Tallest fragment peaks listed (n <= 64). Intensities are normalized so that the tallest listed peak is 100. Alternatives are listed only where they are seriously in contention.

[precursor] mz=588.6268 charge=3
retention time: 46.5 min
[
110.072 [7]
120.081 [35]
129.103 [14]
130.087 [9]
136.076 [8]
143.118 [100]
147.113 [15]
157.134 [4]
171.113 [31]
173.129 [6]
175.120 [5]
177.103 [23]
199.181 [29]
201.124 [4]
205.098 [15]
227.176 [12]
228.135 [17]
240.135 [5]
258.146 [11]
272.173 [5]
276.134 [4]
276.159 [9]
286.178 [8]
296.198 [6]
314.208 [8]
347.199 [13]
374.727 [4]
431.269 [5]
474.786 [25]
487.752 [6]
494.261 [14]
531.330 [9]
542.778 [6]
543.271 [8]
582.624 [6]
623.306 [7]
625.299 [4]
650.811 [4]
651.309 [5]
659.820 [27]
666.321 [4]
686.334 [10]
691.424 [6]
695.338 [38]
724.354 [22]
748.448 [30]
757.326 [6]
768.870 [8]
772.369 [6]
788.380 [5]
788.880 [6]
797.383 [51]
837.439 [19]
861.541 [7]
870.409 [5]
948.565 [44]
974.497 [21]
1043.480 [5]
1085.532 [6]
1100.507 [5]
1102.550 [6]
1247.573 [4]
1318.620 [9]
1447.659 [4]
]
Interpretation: GLGFASEQHLTQ[Deamidated]FAEK, 99%
PTMs: deamidation on Q12 | Formula: C79H118N20O26 | Calculated mass: 1762.8526 Da | Cleavages seen: 12 of 15 | Protein match: Homer protein homolog 3 (HOMER3, Q9NSC5) | Position in protein: 90-105 | Neutral mass: 1762.859 Da
Identified fragments: 147.113: y1+ +K | 276.159: y2+ +E | 494.261: y4+ +FA | 623.306: y5+ +Q[Deamidated] | 724.354: y6+ +T | 837.439: y7+ +L | 974.497: y8+ +H | 487.752: y8++ | 1102.550: y9+ +Q | 1318.620: y11+ +SE | 659.820: y11++ | 695.338: y12++ +A | 768.870: y13++ +F | 797.383: y14++ +G | 171.113: b2+ +GL | 228.135: b3+ +G | 129.103: y1-H2O+ | 130.087: y1-NH3+ | 258.146: y2-H2O+ | 1085.532: y9-NH3+ | 542.778: y9-H2O++ | 543.271: y9-NH3++ | 650.811: y11-H2O++ | 651.309: y11-NH3++ | 686.334: y12-H2O++ | 788.380: y14-H2O++ | 772.369: b8-H2O+ | 143.118: a2+ | 582.624: p-H2O+++ | 177.103: int GF-CO | 205.098: int GF | 276.134: int GFA | 110.072: immonium H | 120.081: immonium F | 788.880: y14-H2O++ isotope

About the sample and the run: The sample analysed here came from Homo sapiens. Dissociation method: HCD.